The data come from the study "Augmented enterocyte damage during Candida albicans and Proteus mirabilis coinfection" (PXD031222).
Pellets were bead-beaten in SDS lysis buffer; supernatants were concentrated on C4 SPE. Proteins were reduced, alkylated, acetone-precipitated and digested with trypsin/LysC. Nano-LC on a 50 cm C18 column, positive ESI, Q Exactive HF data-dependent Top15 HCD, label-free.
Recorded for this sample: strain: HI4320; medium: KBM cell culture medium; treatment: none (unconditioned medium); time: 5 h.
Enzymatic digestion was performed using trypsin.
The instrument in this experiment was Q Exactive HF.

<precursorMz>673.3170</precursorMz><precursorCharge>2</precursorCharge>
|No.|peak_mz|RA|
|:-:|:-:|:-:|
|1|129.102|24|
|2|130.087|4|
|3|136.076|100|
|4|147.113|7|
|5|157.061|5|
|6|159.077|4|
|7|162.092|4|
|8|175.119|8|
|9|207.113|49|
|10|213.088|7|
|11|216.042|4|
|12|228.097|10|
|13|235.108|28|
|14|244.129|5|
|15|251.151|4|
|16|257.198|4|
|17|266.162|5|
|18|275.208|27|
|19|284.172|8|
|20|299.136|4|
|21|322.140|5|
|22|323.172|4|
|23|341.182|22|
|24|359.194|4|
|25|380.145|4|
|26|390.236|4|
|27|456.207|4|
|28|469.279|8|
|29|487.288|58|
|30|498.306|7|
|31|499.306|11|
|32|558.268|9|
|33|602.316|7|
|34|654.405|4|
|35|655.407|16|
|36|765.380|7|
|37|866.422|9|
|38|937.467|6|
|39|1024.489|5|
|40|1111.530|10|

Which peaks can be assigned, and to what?
* 147.113 = y1
* 275.208 = y2
* 390.236 = y3
* 487.288 = y4
* 602.316 = y5
* 765.380 = y6
* 866.422 = y7
* 937.467 = y8
* 1024.489 = y9
* 1111.530 = y10
* 235.108 = b2
* 322.140 = b3
* 129.102 = y1-H2O
* 130.087 = y1-NH3
* 257.198 = y2-H2O
* 469.279 = y4-H2O
* 207.113 = a2
* 159.077 = internal AS
* 213.088 = internal DP
* 244.129 = internal DK
* 341.182 = internal PDK
* 380.145 = internal TYD
* 456.207 = internal DPDK
* 136.076 = Imm-Y

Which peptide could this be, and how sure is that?
YASSATYDPDKK
Match confidence: 0.99

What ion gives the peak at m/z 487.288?
The ion y4 gives the peak at m/z 487.288; it corresponds to the last 4 residues (PDKK), charge 1+.